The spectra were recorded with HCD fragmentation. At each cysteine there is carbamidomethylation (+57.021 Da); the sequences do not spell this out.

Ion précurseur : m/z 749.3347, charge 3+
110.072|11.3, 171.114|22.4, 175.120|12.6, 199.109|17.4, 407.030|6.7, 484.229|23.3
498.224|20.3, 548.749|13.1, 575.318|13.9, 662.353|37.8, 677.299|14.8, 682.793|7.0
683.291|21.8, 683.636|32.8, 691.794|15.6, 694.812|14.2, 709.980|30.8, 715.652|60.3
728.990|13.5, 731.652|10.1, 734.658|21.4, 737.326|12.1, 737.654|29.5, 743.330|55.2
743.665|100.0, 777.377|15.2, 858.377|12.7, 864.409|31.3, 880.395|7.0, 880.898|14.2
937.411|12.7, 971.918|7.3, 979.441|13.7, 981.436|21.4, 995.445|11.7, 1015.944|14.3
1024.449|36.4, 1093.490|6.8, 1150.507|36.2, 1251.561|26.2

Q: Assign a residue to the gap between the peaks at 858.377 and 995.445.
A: The spacing comes out at 137.068. That corresponds to histidine (H), residue mass 137.059.

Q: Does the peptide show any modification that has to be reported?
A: None to report.

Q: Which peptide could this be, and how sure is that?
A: TPSSNHSFHTGNDSDSGTLER [confident]

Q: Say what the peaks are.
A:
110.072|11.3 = immonium H, 171.114|22.4 = a2, 175.120|12.6 = y1, 199.109|17.4 = b2, 407.030|6.7 = unassigned, 484.229|23.3 = unassigned
498.224|20.3 = b9++, 548.749|13.1 = b10++, 575.318|13.9 = y5, 662.353|37.8 = y6, 677.299|14.8 = unassigned, 682.793|7.0 = b13-H2O++
683.291|21.8 = b13-NH3++, 683.636|32.8 = unassigned, 691.794|15.6 = b13++, 694.812|14.2 = y13++, 709.980|30.8 = unassigned, 715.652|60.3 = y20+++
728.990|13.5 = unassigned, 731.652|10.1 = unassigned, 734.658|21.4 = unassigned, 737.326|12.1 = unassigned, 737.654|29.5 = unassigned, 743.330|55.2 = prec-H2O+++
743.665|100.0 = prec-NH3+++, 777.377|15.2 = y7, 858.377|12.7 = b8, 864.409|31.3 = y8, 880.395|7.0 = y16++, 880.898|14.2 = y16++ M+1
937.411|12.7 = y17++, 971.918|7.3 = b19++, 979.441|13.7 = y9, 981.436|21.4 = unassigned, 995.445|11.7 = b9, 1015.944|14.3 = y19-NH3++
1024.449|36.4 = y19++, 1093.490|6.8 = y10, 1150.507|36.2 = y11, 1251.561|26.2 = y12